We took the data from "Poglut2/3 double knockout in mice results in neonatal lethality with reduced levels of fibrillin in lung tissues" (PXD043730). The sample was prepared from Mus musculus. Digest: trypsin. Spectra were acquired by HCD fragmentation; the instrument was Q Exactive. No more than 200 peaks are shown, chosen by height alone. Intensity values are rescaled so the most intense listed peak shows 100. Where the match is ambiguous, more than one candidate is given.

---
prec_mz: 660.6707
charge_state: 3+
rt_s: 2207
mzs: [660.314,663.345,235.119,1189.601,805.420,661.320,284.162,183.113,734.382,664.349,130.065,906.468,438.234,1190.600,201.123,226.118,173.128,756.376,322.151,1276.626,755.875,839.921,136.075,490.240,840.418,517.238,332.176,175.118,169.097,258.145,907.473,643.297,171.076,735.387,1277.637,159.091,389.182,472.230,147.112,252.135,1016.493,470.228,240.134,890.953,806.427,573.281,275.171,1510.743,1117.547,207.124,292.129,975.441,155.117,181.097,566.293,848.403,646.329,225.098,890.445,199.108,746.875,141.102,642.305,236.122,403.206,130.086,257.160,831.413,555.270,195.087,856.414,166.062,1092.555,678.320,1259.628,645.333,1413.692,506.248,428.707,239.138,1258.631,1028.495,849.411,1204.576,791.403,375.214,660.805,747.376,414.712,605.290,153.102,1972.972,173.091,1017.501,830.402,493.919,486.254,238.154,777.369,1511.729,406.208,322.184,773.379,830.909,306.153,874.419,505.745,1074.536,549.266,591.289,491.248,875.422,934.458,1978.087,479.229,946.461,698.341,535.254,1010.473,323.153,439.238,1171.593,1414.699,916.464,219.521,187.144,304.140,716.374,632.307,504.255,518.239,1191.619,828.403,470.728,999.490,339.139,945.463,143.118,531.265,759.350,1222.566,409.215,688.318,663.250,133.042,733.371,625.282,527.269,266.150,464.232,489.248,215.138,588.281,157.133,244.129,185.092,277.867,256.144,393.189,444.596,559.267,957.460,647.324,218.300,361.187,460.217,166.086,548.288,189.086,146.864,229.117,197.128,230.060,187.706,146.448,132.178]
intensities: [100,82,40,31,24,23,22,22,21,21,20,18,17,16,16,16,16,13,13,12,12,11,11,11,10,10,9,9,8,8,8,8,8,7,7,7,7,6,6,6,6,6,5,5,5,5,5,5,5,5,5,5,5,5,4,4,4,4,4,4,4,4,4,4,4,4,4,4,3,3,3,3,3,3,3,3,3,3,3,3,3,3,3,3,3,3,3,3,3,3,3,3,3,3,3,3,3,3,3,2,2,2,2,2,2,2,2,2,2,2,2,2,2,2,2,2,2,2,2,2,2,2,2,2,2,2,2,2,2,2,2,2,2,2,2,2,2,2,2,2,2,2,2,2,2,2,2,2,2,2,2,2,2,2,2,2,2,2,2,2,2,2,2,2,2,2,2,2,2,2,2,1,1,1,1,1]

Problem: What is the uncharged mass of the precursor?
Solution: That works out to 1978.990 Da: (m/z − 1.00728) × 3.

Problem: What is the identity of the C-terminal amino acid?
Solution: K (lysine).

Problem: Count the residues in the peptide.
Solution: 18 residues long.

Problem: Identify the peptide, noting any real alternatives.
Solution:
  ISTPAPHSPWTAAPQYQK (0.99)

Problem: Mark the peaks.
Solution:
130.086	y1-NH3
136.075	immonium Y
141.102	internal PA-CO
147.112	y1
159.091	immonium W
169.097	internal PA
171.076	internal ST-H2O
173.091	internal TA
173.128	a2
181.097	internal TP-H2O
183.113	b2-H2O
185.092	internal SP
189.086	internal ST
199.108	internal TP
201.123	b2
207.124	internal PH-CO
225.098	internal HS
226.118	internal PQ
235.119	internal PH
236.122	internal PH iso1
240.134	internal AAP
244.129	internal TAA
257.160	y2-H2O
258.145	y2-NH3
266.150	internal PAP
275.171	y2
284.162	b3-H2O
292.129	internal QY
304.140	internal PHS-H2O
306.153	internal APH
322.151	internal PHS
323.153	internal PHS iso1
332.176	y5++
389.182	internal PQY
393.189	internal APHS
403.206	internal PAPH
438.234	y3
439.238	y3 iso1
460.217	internal APQY
490.240	internal PAPHS
491.248	internal PAPHS iso1
517.238	internal PQYQ
518.239	internal PQYQ iso1
549.266	y4-NH3
566.293	y4
663.345	y5
664.349	y5 iso1
698.341	y12-H2O++
734.382	y6
735.387	y6 iso1
746.875	y13-H2O++
747.376	y13-H2O++ iso1
755.875	y13++
756.376	y13++ iso1
791.403	b8
805.420	y7
806.427	y7 iso1
831.413	y15-NH3++
839.921	y15++
840.418	y15++ iso1
890.445	y16++
890.953	y16++ iso1
906.468	y8
907.473	y8 iso1
1074.536	b10
1092.555	y9
1171.593	y10-H2O
1189.601	y10
1190.600	y10 iso1
1258.631	y11-H2O
1259.628	y11-H2O iso1
1276.626	y11
1277.637	y11 iso1
1413.692	y12
1414.699	y12 iso1
1510.743	y13